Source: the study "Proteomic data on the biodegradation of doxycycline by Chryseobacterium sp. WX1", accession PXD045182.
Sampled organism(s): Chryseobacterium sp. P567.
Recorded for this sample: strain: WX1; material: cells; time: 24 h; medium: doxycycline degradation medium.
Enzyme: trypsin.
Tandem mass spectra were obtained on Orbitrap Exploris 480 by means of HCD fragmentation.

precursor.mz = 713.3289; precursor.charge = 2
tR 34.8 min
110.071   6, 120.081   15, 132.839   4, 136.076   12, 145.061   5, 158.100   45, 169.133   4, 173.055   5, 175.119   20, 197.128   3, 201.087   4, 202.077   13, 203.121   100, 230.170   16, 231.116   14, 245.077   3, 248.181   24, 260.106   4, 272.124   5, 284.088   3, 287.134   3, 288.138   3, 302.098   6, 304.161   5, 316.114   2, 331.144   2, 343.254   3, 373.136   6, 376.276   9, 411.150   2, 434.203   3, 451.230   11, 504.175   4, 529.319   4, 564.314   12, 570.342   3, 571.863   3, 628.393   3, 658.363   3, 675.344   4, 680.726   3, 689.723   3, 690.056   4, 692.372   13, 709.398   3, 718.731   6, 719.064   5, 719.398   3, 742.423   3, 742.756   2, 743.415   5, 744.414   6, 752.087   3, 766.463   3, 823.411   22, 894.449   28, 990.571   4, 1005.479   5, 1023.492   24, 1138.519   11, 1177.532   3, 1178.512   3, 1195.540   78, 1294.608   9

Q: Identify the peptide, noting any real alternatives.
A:
#1 MVGDEAMQLFER (almost certain, 99%)

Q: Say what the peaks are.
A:
* 175.119 = y1
* 304.161 = y2
* 451.230 = y3
* 564.314 = y4
* 692.372 = y5
* 823.411 = y6
* 894.449 = y7
* 1023.492 = y8
* 1138.519 = y9
* 1195.540 = y10
* 1294.608 = y11
* 231.116 = b2
* 288.138 = b3
* 287.134 = y2-NH3
* 434.203 = y3-NH3
* 675.344 = y5-NH3
* 1005.479 = y8-H2O
* 1177.532 = y10-H2O
* 1178.512 = y10-NH3
* 203.121 = a2
* 145.061 = int GD-CO
* 173.055 = int GD
* 201.087 = int EA
* 245.077 = int DE
* 260.106 = int MQ
* 272.124 = int VGD
* 284.088 = int GDE-H2O
* 302.098 = int GDE
* 316.114 = int DEA
* 331.144 = int AMQ
* 373.136 = int GDEA
* 120.081 = F immonium

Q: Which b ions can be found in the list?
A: b2 and b3.

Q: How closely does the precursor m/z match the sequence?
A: The theoretical value, m/z 713.3287, yields a relative error of +0.3 ppm.

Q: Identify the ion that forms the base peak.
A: For m/z 203.121, the assignment is a2: the first 2 residues (MV), charge 1+, minus CO.